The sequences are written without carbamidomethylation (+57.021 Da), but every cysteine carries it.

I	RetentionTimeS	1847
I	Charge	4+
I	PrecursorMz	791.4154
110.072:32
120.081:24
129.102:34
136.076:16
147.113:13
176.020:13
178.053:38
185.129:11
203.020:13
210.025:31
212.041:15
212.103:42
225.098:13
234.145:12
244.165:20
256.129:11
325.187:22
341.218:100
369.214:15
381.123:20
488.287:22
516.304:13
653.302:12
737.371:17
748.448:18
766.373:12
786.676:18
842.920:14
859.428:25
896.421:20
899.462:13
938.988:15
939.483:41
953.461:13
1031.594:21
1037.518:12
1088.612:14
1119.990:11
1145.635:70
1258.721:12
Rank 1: GPTIKPCP(ox)PCKCPAPNLLGGPSVFIFPPK, probability 10%; alternatively GPTIKPCPP(ox)CKCPAPNLLGGPSVFIFPPK, probability 10%; alternatively GPTIKPCPPCKCP(ox)APNLLGGPSVFIFPPK, probability 10%; alternatively GPTIKPCPPCKCPAP(ox)NLLGGPSVFIFPPK, probability 10%
These differ only in where the modification sits.
Neutral mass: 3161.632 Da
Identified fragments, assuming the first:
  147.113 y1
  244.165 y2
  341.218 y3
  488.287 y4
  1031.594 y9
  516.304 y9++
  1088.612 y10
  1145.635 y11
  1258.721 y12
  256.129 b3
  369.214 b4
  896.421 b16++
  129.102 y1-H2O
  737.371 b7-NH3
  212.103 PN internal
  325.187 PNL internal
  120.081 immonium F

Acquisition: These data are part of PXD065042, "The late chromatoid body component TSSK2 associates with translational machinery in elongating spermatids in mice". Taxonomy: Mus musculus. Sample details: strain: C57BL/6; material: testis lysate; treatment: anti-TSSK2 immunoprecipitation; extract: co-immunoprecipitation on Protein G beads. Enzyme used for proteolysis: trypsin. Peptides were fragmented with HCD and the spectra were recorded on Q Exactive HF.